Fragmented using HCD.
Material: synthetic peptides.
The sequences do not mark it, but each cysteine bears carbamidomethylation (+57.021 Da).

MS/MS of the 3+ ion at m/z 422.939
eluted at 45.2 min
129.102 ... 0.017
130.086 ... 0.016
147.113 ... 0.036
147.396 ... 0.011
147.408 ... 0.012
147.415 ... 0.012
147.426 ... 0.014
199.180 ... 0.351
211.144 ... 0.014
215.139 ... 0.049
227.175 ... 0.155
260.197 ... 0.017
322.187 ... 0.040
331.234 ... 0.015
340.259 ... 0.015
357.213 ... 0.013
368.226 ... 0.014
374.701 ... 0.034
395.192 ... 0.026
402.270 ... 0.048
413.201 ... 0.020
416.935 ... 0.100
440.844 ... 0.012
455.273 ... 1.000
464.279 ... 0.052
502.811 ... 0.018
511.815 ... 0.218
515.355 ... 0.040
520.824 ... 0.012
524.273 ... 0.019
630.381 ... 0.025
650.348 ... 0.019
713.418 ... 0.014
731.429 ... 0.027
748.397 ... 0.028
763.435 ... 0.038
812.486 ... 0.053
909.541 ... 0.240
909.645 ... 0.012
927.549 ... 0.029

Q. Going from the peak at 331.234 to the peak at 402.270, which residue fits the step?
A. Measured gap 71.036 versus residue mass 71.037: a match to alanine (A).

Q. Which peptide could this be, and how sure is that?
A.
#1 ILIPVTDLAAIK (prob. 99%)

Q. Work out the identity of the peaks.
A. 147.113 = y1; 260.197 = y2; 331.234 = y3; 402.270 = y4; 515.355 = y5; 630.381 = y6; 731.429 = y7; 927.549 = y9; 464.279 = y9^2; 520.824 = y10^2; 227.175 = b2; 340.259 = b3; 129.102 = y1-H2O; 130.086 = y1-NH3; 713.418 = y7-H2O; 357.213 = y7-H2O^2; 812.486 = y8-H2O; 909.541 = y9-H2O; 455.273 = y9-H2O^2; 511.815 = y10-H2O^2; 199.180 = a2; 416.935 = precursor-H2O^3; 211.144 = int IP; 413.201 = int PVTD

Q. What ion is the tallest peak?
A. m/z 455.273 represents y9-H2O^2, namely the last 9 residues (PVTDLAAIK), charge 2+ after loss of water.

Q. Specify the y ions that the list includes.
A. y1, y2, y3, y4, y5, y6, y7, y9 and y10.

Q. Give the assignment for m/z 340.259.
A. The ion at m/z 340.259 is b3, corresponding to the first 3 residues (ILI), charge 1+.

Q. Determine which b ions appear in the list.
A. b2 and b3.